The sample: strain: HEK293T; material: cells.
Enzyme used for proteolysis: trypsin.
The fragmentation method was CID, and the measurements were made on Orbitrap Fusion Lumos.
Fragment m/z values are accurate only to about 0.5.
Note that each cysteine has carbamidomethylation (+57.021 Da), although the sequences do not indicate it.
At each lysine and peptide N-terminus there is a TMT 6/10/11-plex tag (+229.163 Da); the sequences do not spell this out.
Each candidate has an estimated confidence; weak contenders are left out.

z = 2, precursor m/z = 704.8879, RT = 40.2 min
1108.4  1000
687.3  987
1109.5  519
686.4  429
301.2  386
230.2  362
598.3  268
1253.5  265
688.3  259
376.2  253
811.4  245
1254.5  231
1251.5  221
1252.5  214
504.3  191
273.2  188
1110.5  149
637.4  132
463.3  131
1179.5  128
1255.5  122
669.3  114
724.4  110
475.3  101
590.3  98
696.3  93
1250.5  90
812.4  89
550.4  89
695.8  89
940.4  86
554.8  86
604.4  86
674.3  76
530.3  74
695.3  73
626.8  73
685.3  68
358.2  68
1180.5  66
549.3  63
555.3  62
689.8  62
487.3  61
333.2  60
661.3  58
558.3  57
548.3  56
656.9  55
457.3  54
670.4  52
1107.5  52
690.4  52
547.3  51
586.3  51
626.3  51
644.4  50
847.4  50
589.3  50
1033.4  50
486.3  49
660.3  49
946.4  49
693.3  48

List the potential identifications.
APAESSSSSK
ID confidence: very high, 99%
Other possibilities: none

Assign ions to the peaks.
y1 376.2
y2 463.3
y3 550.4
y4 637.4
y5 724.4
y6 811.4
y7 940.4
y9 1108.4
y9(2+) 554.8
b1 301.2
b4 598.3
b5 685.3
b8 946.4
b9 1033.4
y1-H2O 358.2
a1 273.2
precursor-H2O(2+) 695.8
y6+i 812.4
y9+i 1109.5

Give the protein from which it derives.
DNA polymerase delta subunit 3 (POLD3, Q15054, Homo sapiens), residues 144 to 153.

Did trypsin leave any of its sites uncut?
No missed sites.

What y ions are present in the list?
y1, y2, y3, y4, y5, y6, y7 and y9.